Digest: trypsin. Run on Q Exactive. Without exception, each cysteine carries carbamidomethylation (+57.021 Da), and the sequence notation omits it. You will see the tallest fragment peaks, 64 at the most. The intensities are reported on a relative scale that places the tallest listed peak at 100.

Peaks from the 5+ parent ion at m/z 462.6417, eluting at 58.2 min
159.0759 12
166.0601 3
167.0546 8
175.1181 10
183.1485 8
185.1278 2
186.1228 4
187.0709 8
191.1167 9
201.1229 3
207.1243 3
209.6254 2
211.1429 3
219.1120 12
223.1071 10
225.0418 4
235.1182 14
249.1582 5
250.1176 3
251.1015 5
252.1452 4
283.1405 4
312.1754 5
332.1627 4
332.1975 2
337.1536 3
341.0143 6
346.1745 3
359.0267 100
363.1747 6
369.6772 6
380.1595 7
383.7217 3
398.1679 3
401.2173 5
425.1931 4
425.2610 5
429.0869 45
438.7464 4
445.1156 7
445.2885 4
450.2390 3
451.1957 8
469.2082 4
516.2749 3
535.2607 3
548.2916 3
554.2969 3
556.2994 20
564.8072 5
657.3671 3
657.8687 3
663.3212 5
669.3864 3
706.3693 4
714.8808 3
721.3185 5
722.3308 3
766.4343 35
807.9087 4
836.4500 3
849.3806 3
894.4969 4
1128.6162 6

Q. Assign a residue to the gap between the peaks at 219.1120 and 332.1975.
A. The spacing of 113.0855 matches leucine or isoleucine (L/I), whose residue mass is 113.0841.

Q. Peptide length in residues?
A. Peptide length = 20 residues.

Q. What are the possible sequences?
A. FALSYIGEDGKPHQPIMIHR, probability 0.99

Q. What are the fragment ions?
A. y1 (175.1181) | y2 (312.1754) | y3 (425.2610) | y4 (556.2994) | y5 (669.3864) | y6 (766.4343) | y6++ (383.7217) | y7 (894.4969) | y8++ (516.2749) | y9 (1128.6162) | y9++ (564.8072) | y11++ (657.3671) | y12++ (714.8808) | y14++ (807.9087) | b2 (219.1120) | b3 (332.1975) | y12-NH3++ (706.3693) | b4-H2O (401.2173) | a2 (191.1167) | int. PHQ (363.1747) | y11++ 13C (657.8687)

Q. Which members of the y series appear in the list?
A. y1, y2, y3, y4, y5, y6, y7, y8, y9, y11, y12 and y14.

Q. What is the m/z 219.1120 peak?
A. It is b2 at m/z 219.1120: the first 2 residues (FA), charge 1+.

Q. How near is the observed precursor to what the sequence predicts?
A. The calculated m/z comes out at 462.6430, for an error of -2.8 ppm.